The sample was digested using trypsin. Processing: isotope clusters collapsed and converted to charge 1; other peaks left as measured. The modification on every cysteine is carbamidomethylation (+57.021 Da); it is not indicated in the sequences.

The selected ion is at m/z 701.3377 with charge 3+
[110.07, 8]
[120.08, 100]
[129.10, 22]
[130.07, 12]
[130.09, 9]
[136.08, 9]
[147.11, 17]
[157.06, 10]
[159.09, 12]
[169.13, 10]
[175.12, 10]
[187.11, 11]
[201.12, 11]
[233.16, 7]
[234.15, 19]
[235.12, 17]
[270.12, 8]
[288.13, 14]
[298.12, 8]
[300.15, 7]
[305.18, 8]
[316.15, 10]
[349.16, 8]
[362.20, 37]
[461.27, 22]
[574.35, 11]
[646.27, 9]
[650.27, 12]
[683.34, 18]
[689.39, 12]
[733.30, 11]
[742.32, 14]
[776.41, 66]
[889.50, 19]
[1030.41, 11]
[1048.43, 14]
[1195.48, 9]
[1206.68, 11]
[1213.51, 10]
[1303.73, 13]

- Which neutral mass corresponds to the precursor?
  Take the m/z, subtract 1.00728, multiply what remains by 3, and you get 2100.991 Da.

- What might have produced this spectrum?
  EWPHNWESFISDIVGASK
Assignment confidence: 0.85
Next best: something unlisted, 0.15

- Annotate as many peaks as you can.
  110.07 imm H, 120.08 imm F, 129.10 y1-H2O, 130.09 y1-NH3, 147.11 y1, 159.09 imm W, 201.12 int(IS), 234.15 y2, 235.12 int(PH), 288.13 a2, 298.12 b2-H2O, 305.18 y3, 316.15 int(ISD), 349.16 int(PHN), 362.20 y4, 461.27 y5, 574.35 y6, 646.27 b5-H2O, 689.39 y7, 776.41 y8, 889.50 y9, 1048.43 b8-H2O, 1195.48 b9-H2O, 1213.51 b9